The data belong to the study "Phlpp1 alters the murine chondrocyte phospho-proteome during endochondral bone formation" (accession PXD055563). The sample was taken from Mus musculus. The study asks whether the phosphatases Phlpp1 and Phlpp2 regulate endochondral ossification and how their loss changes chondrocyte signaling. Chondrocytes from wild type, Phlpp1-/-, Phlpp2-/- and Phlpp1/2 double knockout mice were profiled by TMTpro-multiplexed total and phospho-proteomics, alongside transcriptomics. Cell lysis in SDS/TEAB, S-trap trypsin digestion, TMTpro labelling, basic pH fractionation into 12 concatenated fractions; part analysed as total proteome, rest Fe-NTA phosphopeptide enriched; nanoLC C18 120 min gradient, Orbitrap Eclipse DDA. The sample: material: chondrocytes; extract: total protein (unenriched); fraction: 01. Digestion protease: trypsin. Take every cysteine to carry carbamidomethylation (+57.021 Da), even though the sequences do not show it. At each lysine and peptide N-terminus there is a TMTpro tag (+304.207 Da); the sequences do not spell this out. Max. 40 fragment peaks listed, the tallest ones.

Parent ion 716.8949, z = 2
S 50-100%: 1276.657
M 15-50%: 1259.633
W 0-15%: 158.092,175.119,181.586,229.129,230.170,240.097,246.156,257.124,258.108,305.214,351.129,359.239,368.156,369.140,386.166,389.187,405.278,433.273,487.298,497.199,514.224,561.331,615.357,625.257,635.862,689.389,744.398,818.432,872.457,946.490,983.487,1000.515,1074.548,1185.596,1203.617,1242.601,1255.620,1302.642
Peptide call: QQQEQQLAR 99%
Modifications: only the fixed ones; Formula: C53[13C]7H102N18[15N]2O20; Calculated mass: 1431.7755 Da; Matched intensity: 30%; Bonds covered: 8 of 8; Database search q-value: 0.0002; Protein match: Trinucleotide repeat-containing gene 6B protein (Tnrc6b, Q8BKI2); Residues the ladder does not order: none
Assigned peaks:
ion	m/z
y1-NH3	158.092
y1	175.119
y2-NH3	229.129
y2	246.156
whole tag	305.214
y3	359.239
internal-QQE-H2O	368.156
internal-QQE	386.166
a1	405.278
b1	433.273
y4	487.298
internal-QQEQ	514.224
b2	561.331
y5	615.357
b3	689.389
y6	744.398
b4	818.432
y7	872.457
b5	946.490
y8-NH3	983.487
y8	1000.515
b6	1074.548